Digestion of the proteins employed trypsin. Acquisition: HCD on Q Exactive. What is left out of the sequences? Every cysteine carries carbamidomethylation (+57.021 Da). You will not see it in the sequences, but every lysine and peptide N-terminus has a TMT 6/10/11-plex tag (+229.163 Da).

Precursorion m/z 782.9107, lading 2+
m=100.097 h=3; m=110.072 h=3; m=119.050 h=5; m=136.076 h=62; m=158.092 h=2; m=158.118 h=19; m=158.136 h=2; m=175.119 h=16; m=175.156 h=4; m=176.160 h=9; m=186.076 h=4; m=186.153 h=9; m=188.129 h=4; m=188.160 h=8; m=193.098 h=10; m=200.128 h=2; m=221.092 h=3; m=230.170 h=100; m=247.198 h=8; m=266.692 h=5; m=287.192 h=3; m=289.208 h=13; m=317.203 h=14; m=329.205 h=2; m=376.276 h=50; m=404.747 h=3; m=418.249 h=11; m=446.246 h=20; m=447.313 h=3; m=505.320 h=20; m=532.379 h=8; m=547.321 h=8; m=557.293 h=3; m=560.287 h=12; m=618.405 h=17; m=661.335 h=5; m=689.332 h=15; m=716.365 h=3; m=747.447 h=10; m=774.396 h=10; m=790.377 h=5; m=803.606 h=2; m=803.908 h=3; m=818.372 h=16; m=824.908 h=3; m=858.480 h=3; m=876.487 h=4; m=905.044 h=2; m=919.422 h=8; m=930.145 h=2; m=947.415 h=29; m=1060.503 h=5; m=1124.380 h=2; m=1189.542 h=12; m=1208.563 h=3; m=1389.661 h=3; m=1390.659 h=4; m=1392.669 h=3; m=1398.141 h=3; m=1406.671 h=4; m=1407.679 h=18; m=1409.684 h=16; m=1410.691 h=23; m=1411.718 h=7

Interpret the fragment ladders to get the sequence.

The precursor ion (m/z 782.9107, charge 2+) has a neutral mass of 1563.807 Da.

y-ion ladder, read starting at the C-terminus, from H2O plus a proton (19.018):
y1 376.276: +357.258 = K(+229.16)
y2 505.320: +129.044 = E
y3 618.405: +113.085 = L/I
y4 747.447: +129.042 = E
y5 876.487: +129.040 = E
Delta mass, final y ion to intact peptide (MH+): 688.33 = a gap, left open

b series (read from the N-terminus; start 1.007, a proton):
b1 317.203: +316.196 = S with the terminal +229.16
b2 446.246: +129.043 = E
b3 560.287: +114.041 = N
b4 689.332: +129.045 = E
b5 818.372: +129.040 = E
b6 947.415: +129.043 = E
b7 1060.503: +113.088 = L/I
b8 1189.542: +129.039 = E
Gap from the last b ion to MH+ - H2O: 357.26 = K(+229.16)

The peptide SENEEELEK is the match, with a theoretical mass of 1563.803 Da. The mass differences alone cannot distinguish L from I.

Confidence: confident, 99%
Identified fragments: 230.17 (whole tag); 289.21 (a1+); 317.20 (b1+); 376.28 (y1+); 418.25 (a2+); 446.25 (b2+); 505.32 (y2+); 560.29 (b3+); 618.41 (y3+); 661.34 (a4+); 689.33 (b4+); 747.45 (y4+); 774.40 (precursor-NH3++); 790.38 (a5+); 818.37 (b5+); 858.48 (y5-H2O+); 876.49 (y5+); 919.42 (a6+); 947.42 (b6+); 1060.50 (b7+); 1189.54 (b8+)